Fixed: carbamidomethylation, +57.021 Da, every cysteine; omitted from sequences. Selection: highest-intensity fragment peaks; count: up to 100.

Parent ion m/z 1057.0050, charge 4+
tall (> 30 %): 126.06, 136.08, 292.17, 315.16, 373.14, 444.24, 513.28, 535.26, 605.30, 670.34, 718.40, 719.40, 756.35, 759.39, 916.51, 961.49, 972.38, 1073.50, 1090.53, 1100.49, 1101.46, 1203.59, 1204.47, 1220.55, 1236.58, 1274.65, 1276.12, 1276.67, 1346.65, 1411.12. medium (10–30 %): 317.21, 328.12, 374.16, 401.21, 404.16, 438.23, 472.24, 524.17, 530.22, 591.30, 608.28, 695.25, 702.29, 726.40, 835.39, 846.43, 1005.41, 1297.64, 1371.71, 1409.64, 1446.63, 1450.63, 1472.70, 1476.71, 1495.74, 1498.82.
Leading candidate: YKWCEYGLTFTEKWNTDNTLGTEIAIEDQICQGLK
Reliability: 90%
PTMs: only the fixed ones; Molecular formula: C188H282N46O61S2; Precursor mass error: +2.1 ppm; Intensity explained: 36%; Bonds covered: 10 of 34; Precursor neutral mass: 4223.991 Da; Stretches of unproven order: Y1-K2, W3-L8, T9-L20, G21-I24, D28-Q29, C31-Q32, G33-K35
Fragment assignments: {"317.21": "y3", "605.30": "y5", "718.40": "y6", "961.49": "y8", "1090.53": "y9", "1203.59": "y10", "1274.65": "y11", "292.17": "b2", "1100.49": "b8", "1276.12": "b20^2", "472.24": "y8-H2O^2", "1073.50": "y9-NH3", "1411.12": "b23-NH3^2", "136.08": "imm Y"}

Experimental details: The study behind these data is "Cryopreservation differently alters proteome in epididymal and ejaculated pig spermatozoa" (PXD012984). The biological source of the sample is Sus scrofa domesticus. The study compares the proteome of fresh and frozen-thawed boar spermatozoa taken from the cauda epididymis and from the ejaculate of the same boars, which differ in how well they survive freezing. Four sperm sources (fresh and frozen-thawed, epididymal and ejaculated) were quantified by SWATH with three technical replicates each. Experimental condition: material: spermatozoa. Digest: trypsin. Data acquired on TripleTOF 5600.